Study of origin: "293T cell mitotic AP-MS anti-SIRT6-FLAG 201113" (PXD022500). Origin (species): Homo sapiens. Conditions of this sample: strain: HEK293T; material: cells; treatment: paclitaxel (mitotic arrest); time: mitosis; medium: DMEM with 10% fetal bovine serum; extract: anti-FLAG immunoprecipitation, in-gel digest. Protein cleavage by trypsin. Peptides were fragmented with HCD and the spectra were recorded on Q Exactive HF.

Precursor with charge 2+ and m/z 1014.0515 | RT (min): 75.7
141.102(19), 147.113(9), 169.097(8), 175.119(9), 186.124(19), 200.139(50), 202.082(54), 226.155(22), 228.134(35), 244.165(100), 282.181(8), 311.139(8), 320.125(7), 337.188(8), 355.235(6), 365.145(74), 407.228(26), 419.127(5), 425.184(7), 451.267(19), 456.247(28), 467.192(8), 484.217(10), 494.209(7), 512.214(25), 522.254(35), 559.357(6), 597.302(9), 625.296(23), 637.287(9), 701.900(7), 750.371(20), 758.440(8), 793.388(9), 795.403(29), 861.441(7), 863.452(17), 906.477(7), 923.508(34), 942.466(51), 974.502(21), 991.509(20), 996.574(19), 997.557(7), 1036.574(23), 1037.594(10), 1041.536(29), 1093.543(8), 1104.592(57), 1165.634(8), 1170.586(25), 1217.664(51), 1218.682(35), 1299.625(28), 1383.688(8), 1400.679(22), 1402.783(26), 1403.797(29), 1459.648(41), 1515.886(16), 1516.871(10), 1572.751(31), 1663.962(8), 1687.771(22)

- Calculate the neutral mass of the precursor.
  The value is 2026.088 Da, the product of (m/z − 1.00728) and 2.

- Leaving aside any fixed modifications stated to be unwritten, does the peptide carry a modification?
  The answer is yes: carbamidomethylation on K6.

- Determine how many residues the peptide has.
  Number of residues: 16.

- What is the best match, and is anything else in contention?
  - SNYFLK(+57.02)IIQLLDDYPK - 90%

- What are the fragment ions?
  y1 147.113
b2 202.082
y2-18 226.155
y2 244.165
internal-YF 311.139
internal-IIQ 355.235
b3 365.145
y3 407.228
internal-NYF 425.184
a4 484.217
b4-18 494.209
b4 512.214
y4 522.254
internal-FLK(+57.02)I 559.357
a5 597.302
b5 625.296
y5 637.287
y11^2 701.900
y6 750.371
y12^2 758.440
b6-17 793.388
y7 863.452
b7-17 906.477
b7 923.508
y8 991.509
b8 1036.574
y9 1104.592
y10 1217.664
y11 1402.783
y11 isotope 1403.797
y12 1515.886